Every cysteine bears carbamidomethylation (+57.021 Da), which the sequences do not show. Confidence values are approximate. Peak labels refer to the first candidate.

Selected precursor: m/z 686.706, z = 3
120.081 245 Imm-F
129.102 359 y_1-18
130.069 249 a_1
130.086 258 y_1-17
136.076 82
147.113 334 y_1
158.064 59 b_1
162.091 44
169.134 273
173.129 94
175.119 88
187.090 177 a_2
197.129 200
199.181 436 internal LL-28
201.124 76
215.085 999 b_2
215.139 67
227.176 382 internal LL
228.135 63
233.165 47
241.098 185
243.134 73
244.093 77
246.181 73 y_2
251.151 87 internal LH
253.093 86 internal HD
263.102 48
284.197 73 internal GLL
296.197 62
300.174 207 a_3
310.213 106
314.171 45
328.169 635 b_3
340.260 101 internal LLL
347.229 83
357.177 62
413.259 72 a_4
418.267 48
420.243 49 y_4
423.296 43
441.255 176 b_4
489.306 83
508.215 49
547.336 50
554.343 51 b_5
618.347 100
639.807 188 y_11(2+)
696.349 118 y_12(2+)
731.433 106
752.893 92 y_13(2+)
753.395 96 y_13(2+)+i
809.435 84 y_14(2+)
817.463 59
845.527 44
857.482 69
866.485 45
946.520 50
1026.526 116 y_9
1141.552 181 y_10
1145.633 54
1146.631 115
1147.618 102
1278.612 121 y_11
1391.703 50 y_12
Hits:
1. (+26)-MGLLLLLHDTDRFSSSVK [very likely, 90%]
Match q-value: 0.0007 | Stretches of unproven order: T10-S14

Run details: enzyme=trypsin. MS2 spectra: HCD, acquired on Q Exactive.